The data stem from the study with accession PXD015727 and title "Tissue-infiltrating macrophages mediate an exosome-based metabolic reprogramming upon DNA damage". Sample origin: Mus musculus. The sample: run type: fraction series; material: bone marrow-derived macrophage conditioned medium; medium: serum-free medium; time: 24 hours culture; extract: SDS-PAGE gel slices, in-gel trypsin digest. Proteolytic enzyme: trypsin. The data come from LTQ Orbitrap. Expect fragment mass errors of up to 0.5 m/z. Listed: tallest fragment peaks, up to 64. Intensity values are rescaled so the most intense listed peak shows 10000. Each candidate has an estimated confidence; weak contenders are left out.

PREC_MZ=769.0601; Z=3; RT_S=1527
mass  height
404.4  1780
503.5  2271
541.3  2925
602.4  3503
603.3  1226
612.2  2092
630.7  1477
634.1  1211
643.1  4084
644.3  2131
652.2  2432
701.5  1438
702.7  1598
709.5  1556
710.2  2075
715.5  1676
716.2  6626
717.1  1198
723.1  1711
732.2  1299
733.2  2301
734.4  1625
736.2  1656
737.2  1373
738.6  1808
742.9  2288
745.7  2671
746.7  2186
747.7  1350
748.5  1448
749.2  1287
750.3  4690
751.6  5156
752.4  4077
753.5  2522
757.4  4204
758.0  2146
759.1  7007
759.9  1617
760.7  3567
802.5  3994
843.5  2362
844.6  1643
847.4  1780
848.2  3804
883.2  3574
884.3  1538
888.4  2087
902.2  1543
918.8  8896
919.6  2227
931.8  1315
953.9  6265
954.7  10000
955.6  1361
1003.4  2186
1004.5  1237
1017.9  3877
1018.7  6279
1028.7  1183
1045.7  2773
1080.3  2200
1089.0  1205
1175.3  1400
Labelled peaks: 404.4 = y_3, 503.5 = y_4, 541.3 = b_6, 602.4 = y_5, 603.3 = y_5 iso1, 612.2 = b_7, 652.2 = y_11++, 701.5 = y_6, 709.5 = y_12++, 802.5 = y_7, 847.4 = y_14++, 883.2 = y_15++, 888.4 = b_9, 902.2 = b_17++, 918.8 = y_16++, 953.9 = y_17++, 1003.4 = b_10, 1004.5 = b_10 iso1, 1017.9 = y_18++, 1045.7 = y_9, 1080.3 = b_20++
Rank 1: AAQKAAAFEDQENETVVVKEK
Posterior probability: 0.99
Chemical formula: C99H161N27O36
Mass error: -0.6 ppm
Intensity explained: 34%
Cleavages seen: 14 of 20
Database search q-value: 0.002
From protein: Talin-1 (Tln1, P26039)
Residues: 2473-2493
Species: Mus musculus
Stretches of unproven order: A1-Q3, F8-E9, Q11-E12, N13-E14, K19-E20